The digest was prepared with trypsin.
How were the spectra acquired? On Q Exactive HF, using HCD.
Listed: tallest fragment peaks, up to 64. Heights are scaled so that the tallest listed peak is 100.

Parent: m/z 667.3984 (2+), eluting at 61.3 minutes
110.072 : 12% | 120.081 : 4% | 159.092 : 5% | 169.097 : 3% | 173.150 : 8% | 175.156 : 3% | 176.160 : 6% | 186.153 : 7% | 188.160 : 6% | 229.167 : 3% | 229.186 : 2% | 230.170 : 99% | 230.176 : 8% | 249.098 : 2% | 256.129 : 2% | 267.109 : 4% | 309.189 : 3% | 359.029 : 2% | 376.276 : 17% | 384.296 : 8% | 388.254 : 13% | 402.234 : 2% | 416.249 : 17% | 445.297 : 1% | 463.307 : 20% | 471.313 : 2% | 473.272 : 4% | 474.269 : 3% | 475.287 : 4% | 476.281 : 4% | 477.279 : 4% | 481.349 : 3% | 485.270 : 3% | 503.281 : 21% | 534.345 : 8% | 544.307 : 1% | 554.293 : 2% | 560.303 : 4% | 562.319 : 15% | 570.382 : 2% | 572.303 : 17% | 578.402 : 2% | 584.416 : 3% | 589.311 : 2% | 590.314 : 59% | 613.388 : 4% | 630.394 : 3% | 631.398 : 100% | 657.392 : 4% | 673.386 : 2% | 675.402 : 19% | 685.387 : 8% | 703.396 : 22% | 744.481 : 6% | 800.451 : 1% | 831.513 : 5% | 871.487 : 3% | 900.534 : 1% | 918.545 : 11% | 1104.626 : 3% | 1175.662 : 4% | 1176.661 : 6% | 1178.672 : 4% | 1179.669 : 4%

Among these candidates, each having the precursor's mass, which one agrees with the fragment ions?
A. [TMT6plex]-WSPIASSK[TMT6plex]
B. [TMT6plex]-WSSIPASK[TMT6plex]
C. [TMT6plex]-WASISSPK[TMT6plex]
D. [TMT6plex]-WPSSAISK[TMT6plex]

Option: B; peptide: [TMT6plex]-WSSIPASK[TMT6plex]. Matches among the b and y ions: 7 for A, 13 for B, 3 for C and 5 for D.

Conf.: 99%
Peaks accounted for: 376.276 y1 | 463.307 y2 | 534.345 y3 | 631.398 y4 | 744.481 y5 | 831.513 y6 | 918.545 y7 | 416.249 b1 | 503.281 b2 | 590.314 b3 | 703.396 b4 | 800.451 b5 | 871.487 b6 | 445.297 y2-H2O | 613.388 y4-H2O | 900.534 y7-H2O | 485.270 b2-H2O | 572.303 b3-H2O | 685.387 b4-H2O | 388.254 a1 | 475.287 a2 | 562.319 a3 | 675.402 a4 | 169.097 int PA | 256.129 int PAS | 159.092 immonium W | 230.170 cleaved tag